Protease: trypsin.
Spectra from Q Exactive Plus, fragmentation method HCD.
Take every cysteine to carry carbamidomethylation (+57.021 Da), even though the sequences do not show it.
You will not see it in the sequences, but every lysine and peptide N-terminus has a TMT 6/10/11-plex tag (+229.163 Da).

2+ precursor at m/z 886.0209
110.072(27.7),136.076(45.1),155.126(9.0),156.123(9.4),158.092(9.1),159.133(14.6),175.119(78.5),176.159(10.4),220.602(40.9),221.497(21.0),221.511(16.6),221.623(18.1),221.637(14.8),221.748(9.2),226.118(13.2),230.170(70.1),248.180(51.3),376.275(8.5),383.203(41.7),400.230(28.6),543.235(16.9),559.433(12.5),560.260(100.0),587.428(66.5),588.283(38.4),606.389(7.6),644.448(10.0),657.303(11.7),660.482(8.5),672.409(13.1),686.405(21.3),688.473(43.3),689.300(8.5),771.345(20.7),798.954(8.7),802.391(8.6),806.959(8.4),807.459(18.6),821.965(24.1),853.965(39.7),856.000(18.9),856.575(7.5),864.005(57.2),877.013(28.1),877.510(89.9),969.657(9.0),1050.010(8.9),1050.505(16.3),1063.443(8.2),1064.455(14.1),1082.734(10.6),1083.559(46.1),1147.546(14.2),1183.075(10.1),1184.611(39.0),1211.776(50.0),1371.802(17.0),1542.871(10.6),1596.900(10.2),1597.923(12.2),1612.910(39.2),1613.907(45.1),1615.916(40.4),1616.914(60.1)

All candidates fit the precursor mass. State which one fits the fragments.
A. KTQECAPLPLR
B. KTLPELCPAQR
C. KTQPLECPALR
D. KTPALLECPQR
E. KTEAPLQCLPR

D = KTPALLECPQR.

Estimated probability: 99%
Labelled peaks:
y_1-NH3: 158.09
y_1: 175.12
int PQ: 226.12
tag ion: 230.17
y_3-NH3: 383.20
y_3: 400.23
y_4-NH3: 543.24
a_1: 559.43
y_4: 560.26
b_1: 587.43
b_7(2+): 606.39
a_2: 660.48
b_8(2+): 686.41
b_2: 688.47
y_5: 689.30
b_10(2+): 798.95
y_6: 802.39
b_4: 856.58
p-H2O(2+): 877.01
p-NH3(2+): 877.51
b_5: 969.66
b_6: 1082.73
y_9: 1083.56
y_10: 1184.61
b_7: 1211.78
b_8: 1371.80
b_10: 1596.90